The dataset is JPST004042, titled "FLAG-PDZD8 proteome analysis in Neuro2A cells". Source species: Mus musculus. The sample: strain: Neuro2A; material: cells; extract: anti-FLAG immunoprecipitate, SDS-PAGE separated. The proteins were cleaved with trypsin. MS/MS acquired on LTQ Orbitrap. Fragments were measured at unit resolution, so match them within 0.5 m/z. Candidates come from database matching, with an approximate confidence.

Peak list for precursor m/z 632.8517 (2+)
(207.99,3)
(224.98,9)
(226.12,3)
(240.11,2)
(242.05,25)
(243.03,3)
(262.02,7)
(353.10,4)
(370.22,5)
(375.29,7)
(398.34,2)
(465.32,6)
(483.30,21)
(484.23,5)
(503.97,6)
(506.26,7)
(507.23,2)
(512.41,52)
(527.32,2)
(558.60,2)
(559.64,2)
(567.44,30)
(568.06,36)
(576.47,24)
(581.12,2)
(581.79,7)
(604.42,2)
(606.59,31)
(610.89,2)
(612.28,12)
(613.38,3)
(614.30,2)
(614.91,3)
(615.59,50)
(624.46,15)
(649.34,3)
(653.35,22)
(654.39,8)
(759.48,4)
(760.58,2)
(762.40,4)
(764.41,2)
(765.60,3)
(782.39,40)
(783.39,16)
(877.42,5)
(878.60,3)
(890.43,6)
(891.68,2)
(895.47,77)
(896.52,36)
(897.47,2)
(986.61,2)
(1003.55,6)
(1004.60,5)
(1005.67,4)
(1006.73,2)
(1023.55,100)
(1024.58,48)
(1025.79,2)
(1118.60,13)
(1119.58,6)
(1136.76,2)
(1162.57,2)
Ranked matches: {"IQKLEFMLDK": "99%"}
PTMs: none
Monoisotopic mass: 1263.6897 Da
Cleavages seen: 9 of 9
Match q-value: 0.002
Residues whose order the peaks leave open: none
Identified fragments: 262.02 = y2 | 375.29 = y3 | 506.26 = y4 | 653.35 = y5 | 782.39 = y6 | 895.47 = y7 | 1023.55 = y8 | 512.41 = y8^2 | 576.47 = y9^2 | 242.05 = b2 | 370.22 = b3 | 483.30 = b4 | 612.28 = b5 | 759.48 = b6 | 890.43 = b7 | 1003.55 = b8 | 1118.60 = b9 | 764.41 = y6-18 | 877.42 = y7-18 | 567.44 = y9-18^2 | 224.98 = b2-17 | 465.32 = b4-18 | 986.61 = b8-17 | 484.23 = b4 13C | 507.23 = y4 13C | 613.38 = b5 13C | 654.39 = y5 13C | 760.58 = b6 13C | 783.39 = y6 13C | 878.60 = y7-18 13C | 896.52 = y7 13C | 1004.60 = b8 13C | 1024.58 = y8 13C | 1119.58 = b9 13C